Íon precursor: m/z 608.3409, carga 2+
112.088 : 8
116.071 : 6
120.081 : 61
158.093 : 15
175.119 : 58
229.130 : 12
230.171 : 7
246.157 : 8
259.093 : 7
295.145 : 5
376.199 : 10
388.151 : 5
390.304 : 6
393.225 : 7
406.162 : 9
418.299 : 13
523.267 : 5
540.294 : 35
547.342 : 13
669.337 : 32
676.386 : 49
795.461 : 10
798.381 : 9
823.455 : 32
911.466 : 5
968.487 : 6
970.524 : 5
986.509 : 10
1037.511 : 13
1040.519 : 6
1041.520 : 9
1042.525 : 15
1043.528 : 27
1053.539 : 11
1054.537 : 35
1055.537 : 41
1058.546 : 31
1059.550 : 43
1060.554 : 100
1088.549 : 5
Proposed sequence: [TMTpro]-LEEFFAR
Confidence: very high
Modified residues: a TMTpro tag on the N-terminus | Elemental formula: C51[13C]7H87N11[15N]2O15 | Error: +4.3 ppm | Intensity explained: 53% | Source protein: Glucose-6-phosphate 1-dehydrogenase X (G6pdx, Q00612) | Residues: 98-104 | Organism: Mus musculus | Precursor neutral mass: 1214.667 Da
Annotated peaks:
* 112.088 = imm(R-NH3)
* 120.081 = imm(F)
* 158.093 = y1-NH3
* 175.119 = y1
* 229.130 = y2-NH3
* 246.157 = y2
* 259.093 = internal-EE
* 295.145 = internal-FF
* 376.199 = y3-NH3
* 388.151 = internal-EEF-H2O
* 390.304 = a1
* 393.225 = y3
* 406.162 = internal-EEF
* 418.299 = b1
* 523.267 = y4-NH3
* 540.294 = y4
* 547.342 = b2
* 669.337 = y5
* 676.386 = b3
* 795.461 = a4
* 798.381 = y6
* 823.455 = b4
* 970.524 = b5

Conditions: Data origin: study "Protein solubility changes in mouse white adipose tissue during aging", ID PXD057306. The origin of the sample is Mus musculus. Recorded for this sample: run type: fraction series; material: white adipose tissue; fraction: basic pH reverse phase fraction 40. Proteolytic enzyme: trypsin. The peptide ions were fragmented by HCD; the mass spectrometer was Q Exactive HF.